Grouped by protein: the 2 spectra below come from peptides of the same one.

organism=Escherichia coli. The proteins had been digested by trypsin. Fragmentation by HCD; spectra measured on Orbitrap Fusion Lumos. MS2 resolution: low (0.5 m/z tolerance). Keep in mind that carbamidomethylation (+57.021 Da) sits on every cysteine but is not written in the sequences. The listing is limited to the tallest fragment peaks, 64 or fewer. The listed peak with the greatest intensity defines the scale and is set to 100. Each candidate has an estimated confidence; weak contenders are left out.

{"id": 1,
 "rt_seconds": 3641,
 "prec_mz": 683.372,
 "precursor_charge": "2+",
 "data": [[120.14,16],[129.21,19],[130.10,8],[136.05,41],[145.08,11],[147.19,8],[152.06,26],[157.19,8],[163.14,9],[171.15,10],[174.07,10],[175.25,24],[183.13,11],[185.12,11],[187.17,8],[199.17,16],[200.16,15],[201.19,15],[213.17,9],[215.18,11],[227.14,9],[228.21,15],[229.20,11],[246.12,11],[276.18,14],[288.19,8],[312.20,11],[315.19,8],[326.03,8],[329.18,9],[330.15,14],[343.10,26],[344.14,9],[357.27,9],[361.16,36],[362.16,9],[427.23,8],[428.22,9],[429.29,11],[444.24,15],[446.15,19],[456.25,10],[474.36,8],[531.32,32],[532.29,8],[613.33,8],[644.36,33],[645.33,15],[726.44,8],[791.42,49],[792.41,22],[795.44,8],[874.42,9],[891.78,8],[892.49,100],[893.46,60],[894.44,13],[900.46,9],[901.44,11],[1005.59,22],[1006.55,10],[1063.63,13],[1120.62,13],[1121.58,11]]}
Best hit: SGTDITFLSGVLR (secure, 99%)
Assignments:
892.49	y8
893.46	y8 M+1
791.42	y7
361.16	b4
644.36	y6
531.32	y5
343.10	b4-H2O
175.25	y1
792.41	y7 M+1
1005.59	y9
446.15	a5
120.14	imm(F)
444.24	y4
645.33	y6 M+1
1120.62	y10
145.08	b2
246.12	b3
1121.58	y10 M+1
1006.55	y9 M+1
456.25	b5-H2O
362.16	b4 M+1
427.23	y4-NH3
288.19	y2
532.29	y5 M+1
474.36	b5
157.19	y1-H2O

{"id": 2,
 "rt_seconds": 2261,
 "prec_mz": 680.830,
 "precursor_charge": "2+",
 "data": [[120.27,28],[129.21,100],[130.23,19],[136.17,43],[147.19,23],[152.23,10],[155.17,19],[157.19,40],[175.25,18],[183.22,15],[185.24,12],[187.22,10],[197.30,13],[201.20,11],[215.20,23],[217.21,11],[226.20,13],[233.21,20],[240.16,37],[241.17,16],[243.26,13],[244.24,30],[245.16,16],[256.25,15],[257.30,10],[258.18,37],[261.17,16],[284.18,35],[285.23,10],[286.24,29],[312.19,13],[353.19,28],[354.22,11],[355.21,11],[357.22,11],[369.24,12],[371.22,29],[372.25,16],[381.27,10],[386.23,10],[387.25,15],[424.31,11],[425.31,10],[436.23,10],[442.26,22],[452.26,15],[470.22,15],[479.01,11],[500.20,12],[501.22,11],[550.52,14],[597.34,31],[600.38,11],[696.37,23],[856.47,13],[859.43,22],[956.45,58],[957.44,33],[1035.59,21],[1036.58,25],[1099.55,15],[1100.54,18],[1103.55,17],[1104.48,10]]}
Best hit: EQFPYVGTTYR (secure, 99%)
Assignments:
956.45	y8
136.17	imm(Y)
157.19	y1-H2O
258.18	b2
240.16	b2-H2O
957.44	y8 M+1
597.34	y5
696.37	y6
859.43	y7
175.25	y1
1103.55	y9
387.25	b3-H2O
479.01	y8²⁺
1104.48	y9 M+1

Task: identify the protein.
Formate dehydrogenase, nitrate-inducible, major subunit (fdnG, P24183).

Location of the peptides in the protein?
SGTDITFLSGVLR (277-289), EQFPYVGTTYR (886-896).

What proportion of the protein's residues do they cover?
The peptides cover 24 of the 1015 residues, i.e. 2%.